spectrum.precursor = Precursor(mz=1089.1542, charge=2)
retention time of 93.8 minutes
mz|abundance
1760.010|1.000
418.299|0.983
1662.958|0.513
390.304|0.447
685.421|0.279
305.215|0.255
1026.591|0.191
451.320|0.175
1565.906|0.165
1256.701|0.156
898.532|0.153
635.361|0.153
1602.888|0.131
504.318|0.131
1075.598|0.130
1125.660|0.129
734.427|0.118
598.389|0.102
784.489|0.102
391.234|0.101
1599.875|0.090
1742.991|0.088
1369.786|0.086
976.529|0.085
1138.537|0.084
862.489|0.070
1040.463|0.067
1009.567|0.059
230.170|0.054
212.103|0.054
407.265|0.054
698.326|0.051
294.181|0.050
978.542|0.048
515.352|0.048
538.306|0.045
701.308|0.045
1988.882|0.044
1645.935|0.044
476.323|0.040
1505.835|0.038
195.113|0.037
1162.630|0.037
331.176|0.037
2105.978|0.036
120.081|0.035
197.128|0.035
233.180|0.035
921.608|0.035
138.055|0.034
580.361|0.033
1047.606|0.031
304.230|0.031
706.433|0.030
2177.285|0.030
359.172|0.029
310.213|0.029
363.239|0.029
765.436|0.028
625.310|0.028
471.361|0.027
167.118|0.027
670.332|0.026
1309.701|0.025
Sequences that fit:
1. (tmtpro)-IPPPVIMVQNVSFK(tmtpro) (0.99)
PTMs: a TMTpro tag on the N-terminus and a TMTpro tag on K14; Calculated mass: 2176.2939 Da; Error: -0.0 ppm; Explained intensity: 77%; Bond coverage: 12 of 13; Residues the ladder does not order: P4-V5
Ion assignments: 451.320 y1; 598.389 y2; 685.421 y3; 784.489 y4; 898.532 y5; 1026.591 y6; 1125.660 y7; 1256.701 y8; 1369.786 y9; 1565.906 y11; 1662.958 y12; 1760.010 y13; 418.299 b1; 515.352 b2; 921.608 b6; 1009.567 y6-17; 1645.935 y12-17; 1742.991 y13-17; 390.304 a1; 167.118 int. PP-28; 195.113 int. PP; 197.128 int. PV; 294.181 int. PPV; 310.213 int. PVI; 391.234 int. PPPV; 407.265 int. PPVI; 504.318 int. PPPVI; 538.306 int. PPVIM; 635.361 int. PPPVIM; 120.081 imm(F); 305.215 tag ion

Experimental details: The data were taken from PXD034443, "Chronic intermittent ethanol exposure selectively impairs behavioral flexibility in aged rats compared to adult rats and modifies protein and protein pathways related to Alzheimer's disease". Organism: Rattus norvegicus. Conditions of this sample: material: hippocampus; time: aged (70 weeks old at start); tmt mix: ethanol gavage and water gavage rats; fraction: 1. Peptides were generated by digestion with trypsin. Instrument of acquisition: Q Exactive HF.